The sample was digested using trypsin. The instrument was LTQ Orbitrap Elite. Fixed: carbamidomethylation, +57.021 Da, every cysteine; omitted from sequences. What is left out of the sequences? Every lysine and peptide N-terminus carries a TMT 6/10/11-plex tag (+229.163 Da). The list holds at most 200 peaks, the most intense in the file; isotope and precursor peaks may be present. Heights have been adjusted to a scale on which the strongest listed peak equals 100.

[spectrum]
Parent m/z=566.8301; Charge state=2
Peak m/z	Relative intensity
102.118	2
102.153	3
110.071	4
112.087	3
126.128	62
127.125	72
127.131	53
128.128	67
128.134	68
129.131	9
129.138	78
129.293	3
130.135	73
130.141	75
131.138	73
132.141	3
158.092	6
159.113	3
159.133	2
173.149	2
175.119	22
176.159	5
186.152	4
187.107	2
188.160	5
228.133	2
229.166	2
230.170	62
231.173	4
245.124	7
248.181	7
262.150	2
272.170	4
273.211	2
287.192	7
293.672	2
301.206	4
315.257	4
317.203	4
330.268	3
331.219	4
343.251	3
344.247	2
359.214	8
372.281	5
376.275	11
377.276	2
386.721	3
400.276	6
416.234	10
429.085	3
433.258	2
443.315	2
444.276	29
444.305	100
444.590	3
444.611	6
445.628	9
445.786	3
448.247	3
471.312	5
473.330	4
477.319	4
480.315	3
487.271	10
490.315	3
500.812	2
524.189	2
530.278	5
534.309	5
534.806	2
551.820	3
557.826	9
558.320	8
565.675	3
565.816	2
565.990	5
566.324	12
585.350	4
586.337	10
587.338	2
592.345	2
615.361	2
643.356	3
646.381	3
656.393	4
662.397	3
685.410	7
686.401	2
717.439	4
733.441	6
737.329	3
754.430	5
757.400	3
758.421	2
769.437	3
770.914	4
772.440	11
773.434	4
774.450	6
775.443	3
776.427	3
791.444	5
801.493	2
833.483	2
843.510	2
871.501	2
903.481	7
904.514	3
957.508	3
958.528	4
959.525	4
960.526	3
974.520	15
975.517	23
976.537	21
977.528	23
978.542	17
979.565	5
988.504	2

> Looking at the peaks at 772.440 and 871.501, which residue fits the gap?
Between the peaks lies a gap of 99.061, matching valine (V), for which the residue mass is 99.068.

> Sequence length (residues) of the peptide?
8 amino acid residues.

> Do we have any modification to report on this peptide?
No modification to report.

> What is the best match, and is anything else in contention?
1. EQVVSVSR - 99%

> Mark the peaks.
129.138 → reporter
130.141 → reporter
130.135 → reporter
131.138 → reporter
127.125 → reporter
128.134 → reporter
128.128 → reporter
230.170 → intact tag
126.128 → reporter
127.131 → reporter
175.119 → y1
772.440 → b5
586.337 → b3
487.271 → b2
557.826 → prec-H2O^2
129.131 → reporter
558.320 → prec-NH3^2
359.214 → b1
245.124 → y2-NH3
685.410 → b4
774.450 → y7
158.092 → y1-NH3
754.430 → b5-H2O
958.528 → b7
331.219 → a1
231.173 → intact tag iso1
959.525 → b7 iso1
132.141 → reporter iso1
448.247 → y4
960.526 → b7 iso2
112.087 → imm. R-NH3
646.381 → y6
262.150 → y2
587.338 → b3 iso1
871.501 → b6
843.510 → a6

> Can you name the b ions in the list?
b1, b2, b3, b4, b5, b6 and b7.

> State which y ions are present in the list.
y1, y2, y4, y6 and y7.